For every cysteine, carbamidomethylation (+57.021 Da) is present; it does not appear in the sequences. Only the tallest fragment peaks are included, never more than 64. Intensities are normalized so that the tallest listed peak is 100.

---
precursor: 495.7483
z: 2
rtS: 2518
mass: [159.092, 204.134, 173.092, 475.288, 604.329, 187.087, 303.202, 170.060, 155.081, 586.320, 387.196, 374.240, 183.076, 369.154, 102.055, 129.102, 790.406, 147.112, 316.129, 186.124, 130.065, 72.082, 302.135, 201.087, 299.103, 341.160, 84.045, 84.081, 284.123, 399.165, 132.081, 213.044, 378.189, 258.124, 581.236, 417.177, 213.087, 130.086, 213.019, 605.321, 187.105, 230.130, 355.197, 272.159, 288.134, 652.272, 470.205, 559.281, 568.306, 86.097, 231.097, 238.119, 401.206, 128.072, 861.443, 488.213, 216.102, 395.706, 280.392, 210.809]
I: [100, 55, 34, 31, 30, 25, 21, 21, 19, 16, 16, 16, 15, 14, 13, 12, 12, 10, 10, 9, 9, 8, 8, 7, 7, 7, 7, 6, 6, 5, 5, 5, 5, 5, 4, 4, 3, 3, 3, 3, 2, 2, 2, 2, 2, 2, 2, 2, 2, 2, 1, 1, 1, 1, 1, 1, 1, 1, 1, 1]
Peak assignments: {"y1 +K": 147.112, "y2 +G": 204.134, "y3 +V": 303.202, "y4 +A": 374.240, "y6 +E[Methyl]S": 604.329, "y7 +W": 790.406, "y7++": 395.706, "y8 +A": 861.443, "b2 +EA": 201.087, "y1-H2O": 129.102, "y1-NH3": 130.086, "y2-H2O": 186.124, "y2-NH3": 187.105, "y6-H2O": 586.320, "y7-NH3++": 387.196, "b2-H2O": 183.076, "b3-H2O": 369.154, "a1": 102.055, "a2": 173.092, "int(E[Methyl]S-H2O)": 213.087, "int(AW-CO)": 230.130, "int(E[Methyl]S)": 231.097, "int(AW)": 258.124, "int(E[Methyl]SA-H2O)": 284.123, "int(E[Methyl]SA)": 302.135, "int(WE[Methyl]S-H2O)": 399.165, "int(WE[Methyl]S)": 417.177, "int(AWE[Methyl]S)": 488.213, "imm. V": 72.082, "imm. E-H2O": 84.045, "imm. K-NH3": 84.081, "imm. W": 159.092}
Shortlist: {"EAWE[Methyl]SAVGK": 0.30}
Precursor neutral mass: 989.482 Da

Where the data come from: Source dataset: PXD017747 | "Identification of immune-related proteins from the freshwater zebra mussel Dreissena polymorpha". Sample species: Dreissena polymorpha. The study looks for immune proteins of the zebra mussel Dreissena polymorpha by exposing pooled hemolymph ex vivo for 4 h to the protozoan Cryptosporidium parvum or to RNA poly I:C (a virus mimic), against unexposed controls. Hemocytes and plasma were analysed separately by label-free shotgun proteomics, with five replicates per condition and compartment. The digestion used trypsin. For these measurements the instrument was Q Exactive HF.